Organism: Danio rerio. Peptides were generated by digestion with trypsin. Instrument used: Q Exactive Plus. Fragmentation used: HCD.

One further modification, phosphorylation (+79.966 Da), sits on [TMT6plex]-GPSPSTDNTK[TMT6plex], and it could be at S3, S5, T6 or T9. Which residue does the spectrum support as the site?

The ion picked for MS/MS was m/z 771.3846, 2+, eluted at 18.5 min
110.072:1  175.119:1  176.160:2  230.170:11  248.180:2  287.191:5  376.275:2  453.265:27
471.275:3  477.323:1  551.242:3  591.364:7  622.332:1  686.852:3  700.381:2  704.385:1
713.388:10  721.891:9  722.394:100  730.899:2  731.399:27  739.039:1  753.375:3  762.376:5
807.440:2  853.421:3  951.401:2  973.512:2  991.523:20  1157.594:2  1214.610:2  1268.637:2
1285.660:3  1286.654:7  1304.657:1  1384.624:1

S3 is the modified position, so the peptide reads [TMT6plex]-GPS[Phospho]PSTDNTK[TMT6plex]. Evidence: b3 at 551.242 and y7 at 991.523. Fits S3. Does not fit S5. A fit to b3 at 551.242, y5 at 807.440 and y7 at 991.523 is obtained with S3 and not with T6. The assignment to S3 agrees with b3 at 551.242, y3 at 591.364 and y7 at 991.523, while the assignment to T9 does not.

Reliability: near certain
Matched peaks: 230.170 (intact tag), 287.191 (b1), 376.275 (y1), 453.265 (b3-H3PO4), 477.323 (y2), 551.242 (b3), 591.364 (y3), 722.394 (prec-H3PO4 2+), 762.376 (prec-H2O 2+), 807.440 (y5), 853.421 (b7-H3PO4), 951.401 (b7), 973.512 (y7-H2O), 991.523 (y7), 1157.594 (y9-H3PO4)